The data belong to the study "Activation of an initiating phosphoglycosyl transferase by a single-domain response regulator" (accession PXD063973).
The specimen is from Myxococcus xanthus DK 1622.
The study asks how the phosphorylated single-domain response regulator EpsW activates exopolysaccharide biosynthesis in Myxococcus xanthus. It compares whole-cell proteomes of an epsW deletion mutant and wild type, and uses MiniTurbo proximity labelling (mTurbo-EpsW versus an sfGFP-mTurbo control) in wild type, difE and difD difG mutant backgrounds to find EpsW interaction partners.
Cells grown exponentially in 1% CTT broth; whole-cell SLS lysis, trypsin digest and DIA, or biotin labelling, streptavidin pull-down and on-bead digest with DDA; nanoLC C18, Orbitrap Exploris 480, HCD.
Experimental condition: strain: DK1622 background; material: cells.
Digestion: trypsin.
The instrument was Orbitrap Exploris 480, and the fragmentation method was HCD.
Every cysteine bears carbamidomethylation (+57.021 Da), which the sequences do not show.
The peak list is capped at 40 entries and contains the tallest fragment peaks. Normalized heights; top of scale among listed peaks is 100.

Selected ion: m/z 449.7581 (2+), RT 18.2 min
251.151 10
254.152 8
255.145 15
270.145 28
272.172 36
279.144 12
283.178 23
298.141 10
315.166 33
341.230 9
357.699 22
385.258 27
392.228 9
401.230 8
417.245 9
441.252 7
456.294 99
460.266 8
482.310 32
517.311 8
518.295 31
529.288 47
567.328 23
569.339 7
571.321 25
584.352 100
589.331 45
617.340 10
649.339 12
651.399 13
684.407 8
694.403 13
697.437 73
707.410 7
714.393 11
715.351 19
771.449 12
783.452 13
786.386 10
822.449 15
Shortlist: {"SNLQALRP": 0.99}
PTMs: none
Calculated mass: 897.5032 Da
Explained intensity: 49%
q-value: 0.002
Source protein: FHA domain protein (MXAN_1361, Q1DCK5)
Residues: 156-163
Taxon: Myxococcus xanthus
Observed mass: 897.502 Da
Specificity: one end was not made by the enzyme
Explained peaks:
ion	m/z
y2-NH3	255.145
y2	272.172
b3-NH3	298.141
b3	315.166
int. ALR	341.230
y3	385.258
b7^2+	392.228
y4	456.294
y5-NH3	567.328
y5	584.352
y6	697.437
b7	783.452